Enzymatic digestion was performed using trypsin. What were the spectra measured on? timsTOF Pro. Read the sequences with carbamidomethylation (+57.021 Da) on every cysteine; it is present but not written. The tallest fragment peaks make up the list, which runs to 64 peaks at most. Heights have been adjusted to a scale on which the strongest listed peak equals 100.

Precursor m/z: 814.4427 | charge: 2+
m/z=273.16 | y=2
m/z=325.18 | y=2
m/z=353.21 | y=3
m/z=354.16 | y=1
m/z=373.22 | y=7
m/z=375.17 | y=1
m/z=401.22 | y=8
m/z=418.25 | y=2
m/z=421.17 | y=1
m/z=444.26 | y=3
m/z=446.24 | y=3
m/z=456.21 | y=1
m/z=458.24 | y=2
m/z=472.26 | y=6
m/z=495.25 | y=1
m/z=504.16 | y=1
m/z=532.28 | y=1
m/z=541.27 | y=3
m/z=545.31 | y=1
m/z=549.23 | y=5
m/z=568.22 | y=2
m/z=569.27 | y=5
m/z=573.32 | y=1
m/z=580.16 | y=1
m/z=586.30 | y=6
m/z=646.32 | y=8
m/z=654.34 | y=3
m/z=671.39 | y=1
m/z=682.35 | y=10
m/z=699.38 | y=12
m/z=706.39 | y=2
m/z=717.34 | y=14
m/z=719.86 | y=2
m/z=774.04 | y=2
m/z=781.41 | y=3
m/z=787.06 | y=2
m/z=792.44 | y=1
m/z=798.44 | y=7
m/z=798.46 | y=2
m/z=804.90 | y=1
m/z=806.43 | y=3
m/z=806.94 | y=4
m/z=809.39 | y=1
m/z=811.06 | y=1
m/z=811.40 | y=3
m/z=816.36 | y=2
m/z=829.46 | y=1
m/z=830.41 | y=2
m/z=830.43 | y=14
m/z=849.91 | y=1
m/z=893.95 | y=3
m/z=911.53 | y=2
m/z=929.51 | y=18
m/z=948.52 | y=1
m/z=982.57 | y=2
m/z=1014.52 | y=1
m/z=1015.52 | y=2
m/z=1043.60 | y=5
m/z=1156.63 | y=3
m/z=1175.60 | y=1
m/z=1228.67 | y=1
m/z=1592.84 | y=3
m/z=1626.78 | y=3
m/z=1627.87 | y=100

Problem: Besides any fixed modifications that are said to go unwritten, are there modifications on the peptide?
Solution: None.

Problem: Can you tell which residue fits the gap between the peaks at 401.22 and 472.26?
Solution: The interval measures 71.04 and matches alanine (A), residue mass 71.04.

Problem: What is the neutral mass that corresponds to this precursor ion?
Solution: 1626.871 Da, where the mass equals 2 times (m/z − 1.00728).

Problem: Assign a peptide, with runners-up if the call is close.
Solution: GPVFANIVLADEINR [99%]

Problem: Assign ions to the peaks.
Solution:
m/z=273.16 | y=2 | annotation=unassigned
m/z=325.18 | y=2 | annotation=unassigned
m/z=353.21 | y=3 | annotation=unassigned
m/z=354.16 | y=1 | annotation=unassigned
m/z=373.22 | y=7 | annotation=a4
m/z=375.17 | y=1 | annotation=unassigned
m/z=401.22 | y=8 | annotation=b4
m/z=418.25 | y=2 | annotation=unassigned
m/z=421.17 | y=1 | annotation=unassigned
m/z=444.26 | y=3 | annotation=a5
m/z=446.24 | y=3 | annotation=int FANI
m/z=456.21 | y=1 | annotation=unassigned
m/z=458.24 | y=2 | annotation=unassigned
m/z=472.26 | y=6 | annotation=b5
m/z=495.25 | y=1 | annotation=unassigned
m/z=504.16 | y=1 | annotation=unassigned
m/z=532.28 | y=1 | annotation=unassigned
m/z=541.27 | y=3 | annotation=unassigned
m/z=545.31 | y=1 | annotation=unassigned
m/z=549.23 | y=5 | annotation=unassigned
m/z=568.22 | y=2 | annotation=unassigned
m/z=569.27 | y=5 | annotation=b6-NH3
m/z=573.32 | y=1 | annotation=unassigned
m/z=580.16 | y=1 | annotation=unassigned
m/z=586.30 | y=6 | annotation=b6
m/z=646.32 | y=8 | annotation=y5
m/z=654.34 | y=3 | annotation=unassigned
m/z=671.39 | y=1 | annotation=a7
m/z=682.35 | y=10 | annotation=b7-NH3
m/z=699.38 | y=12 | annotation=b7
m/z=706.39 | y=2 | annotation=unassigned
m/z=717.34 | y=14 | annotation=y6
m/z=719.86 | y=2 | annotation=unassigned
m/z=774.04 | y=2 | annotation=unassigned
m/z=781.41 | y=3 | annotation=unassigned
m/z=787.06 | y=2 | annotation=unassigned
m/z=792.44 | y=1 | annotation=unassigned
m/z=798.44 | y=7 | annotation=unassigned
m/z=798.46 | y=2 | annotation=b8
m/z=804.90 | y=1 | annotation=unassigned
m/z=806.43 | y=3 | annotation=unassigned
m/z=806.94 | y=4 | annotation=unassigned
m/z=809.39 | y=1 | annotation=unassigned
m/z=811.06 | y=1 | annotation=unassigned
m/z=811.40 | y=3 | annotation=unassigned
m/z=816.36 | y=2 | annotation=unassigned
m/z=829.46 | y=1 | annotation=unassigned
m/z=830.41 | y=2 | annotation=unassigned
m/z=830.43 | y=14 | annotation=y7
m/z=849.91 | y=1 | annotation=unassigned
m/z=893.95 | y=3 | annotation=unassigned
m/z=911.53 | y=2 | annotation=b9
m/z=929.51 | y=18 | annotation=y8
m/z=948.52 | y=1 | annotation=unassigned
m/z=982.57 | y=2 | annotation=b10
m/z=1014.52 | y=1 | annotation=unassigned
m/z=1015.52 | y=2 | annotation=unassigned
m/z=1043.60 | y=5 | annotation=unassigned
m/z=1156.63 | y=3 | annotation=y10
m/z=1175.60 | y=1 | annotation=unassigned
m/z=1228.67 | y=1 | annotation=unassigned
m/z=1592.84 | y=3 | annotation=unassigned
m/z=1626.78 | y=3 | annotation=unassigned
m/z=1627.87 | y=100 | annotation=precursor

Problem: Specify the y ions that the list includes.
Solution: y5, y6, y7, y8 and y10.

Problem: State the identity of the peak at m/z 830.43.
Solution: The ion y7 gives the peak at m/z 830.43; it corresponds to the last 7 residues (LADEINR), charge 1+.

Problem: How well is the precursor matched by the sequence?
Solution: The error is -1.3 ppm, given a calculated m/z of 814.4438.

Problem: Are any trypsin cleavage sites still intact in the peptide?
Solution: Zero.